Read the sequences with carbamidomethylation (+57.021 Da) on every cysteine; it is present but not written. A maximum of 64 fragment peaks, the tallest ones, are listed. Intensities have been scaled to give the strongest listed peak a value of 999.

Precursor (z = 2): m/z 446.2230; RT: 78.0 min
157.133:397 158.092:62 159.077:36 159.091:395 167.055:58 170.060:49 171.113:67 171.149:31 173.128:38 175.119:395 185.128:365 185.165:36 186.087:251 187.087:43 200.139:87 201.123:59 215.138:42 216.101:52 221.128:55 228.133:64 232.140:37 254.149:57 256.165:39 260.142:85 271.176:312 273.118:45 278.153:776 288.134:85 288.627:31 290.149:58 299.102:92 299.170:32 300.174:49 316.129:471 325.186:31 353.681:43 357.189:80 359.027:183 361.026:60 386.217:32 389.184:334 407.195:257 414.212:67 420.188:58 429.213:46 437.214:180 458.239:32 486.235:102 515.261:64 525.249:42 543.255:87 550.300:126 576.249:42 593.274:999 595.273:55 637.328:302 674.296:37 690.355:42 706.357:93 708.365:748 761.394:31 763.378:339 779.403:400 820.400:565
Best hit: AGGIWEMK
Probability correct: 99%
Elemental formula: C40H62N10O11S; Calculated mass: 890.4320 Da; Precursor mass error: -0.6 ppm; Matched intensity: 57%; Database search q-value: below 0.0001; Protein match: Mandelate racemase/muconate lactonizing enzyme family protein (SPOA0428, Q5LKF3); Protein positions: 287-294; Protein's organism: Ruegeria pomeroyi; Observed mass: 890.431 Da; Residues whose order the peaks leave open: M7-K8
Ions assigned:
y2 +MK	278.153
y3 +E	407.195
y4 +W	593.274
y5 +I	706.357
y5(2+)	353.681
y6 +G	763.378
y7 +G	820.400
b3 +AGG	186.087
b4 +I	299.170
y2-18	260.142
y3-18	389.184
y4-17	576.249
y4-18(2+)	288.134
y4-17(2+)	288.627
a3	158.092
a4	271.176
parent-18(2+)	437.214
internal GI	171.113
internal GGI	228.133
internal WE	316.129
internal GIW	357.189
internal GGIW	414.212
internal IWE	429.213
internal GIWE	486.235
immonium W	159.091

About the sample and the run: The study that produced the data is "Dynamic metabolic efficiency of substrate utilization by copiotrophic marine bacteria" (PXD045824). The study's record names Alteromonas macleodii and Ruegeria pomeroyi DSS-3. Experimental condition: strain: DSS-3; material: cells; medium: acetate. Proteolysis was carried out with trypsin. Instrument: Orbitrap Fusion.